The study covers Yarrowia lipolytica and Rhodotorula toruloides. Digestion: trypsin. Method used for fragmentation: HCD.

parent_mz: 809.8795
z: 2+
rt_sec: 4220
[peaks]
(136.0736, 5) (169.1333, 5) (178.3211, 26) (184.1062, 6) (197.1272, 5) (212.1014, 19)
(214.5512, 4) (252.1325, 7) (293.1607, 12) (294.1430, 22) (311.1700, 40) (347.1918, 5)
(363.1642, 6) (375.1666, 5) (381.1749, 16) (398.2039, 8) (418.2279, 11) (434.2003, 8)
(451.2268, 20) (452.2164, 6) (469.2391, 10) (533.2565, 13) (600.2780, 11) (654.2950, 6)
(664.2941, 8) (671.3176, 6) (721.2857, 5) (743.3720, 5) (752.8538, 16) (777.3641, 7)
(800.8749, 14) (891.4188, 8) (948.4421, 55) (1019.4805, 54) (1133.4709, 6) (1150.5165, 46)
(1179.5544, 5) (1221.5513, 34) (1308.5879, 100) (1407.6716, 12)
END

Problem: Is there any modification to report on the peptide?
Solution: Negative.

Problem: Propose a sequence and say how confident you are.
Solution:
  NPVSAMAGNLMDAAEK	99%

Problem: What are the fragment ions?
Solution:
int PV-CO: 169.1333
a_2+: 184.1062
int PV: 197.1272
b_2+: 212.1014
b_3-H2O+: 293.1607
b_3-NH3+: 294.1430
b_3+: 311.1700
y_3+: 347.1918
b_4-NH3+: 381.1749
b_4+: 398.2039
y_4+: 418.2279
b_5-H2O+: 451.2268
b_5-NH3+: 452.2164
b_5+: 469.2391
y_5+: 533.2565
b_6+: 600.2780
b_7-NH3+: 654.2950
y_6+: 664.2941
b_7+: 671.3176
y_15++: 752.8538
p-H2O++: 800.8749
y_8+: 891.4188
y_9+: 948.4421
y_10+: 1019.4805
y_11+: 1150.5165
y_12+: 1221.5513
y_13+: 1308.5879
y_14+: 1407.6716

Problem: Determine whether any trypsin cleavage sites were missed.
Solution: Zero.

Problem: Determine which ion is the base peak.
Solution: The peak at m/z 1308.5879 belongs to y_13+, i.e. the last 13 residues (SAMAGNLMDAAEK), charge 1+.

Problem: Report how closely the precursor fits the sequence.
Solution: Expected m/z 809.8818; deviation -2.9 ppm.

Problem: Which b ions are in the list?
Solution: b2, b3, b4, b5, b6 and b7.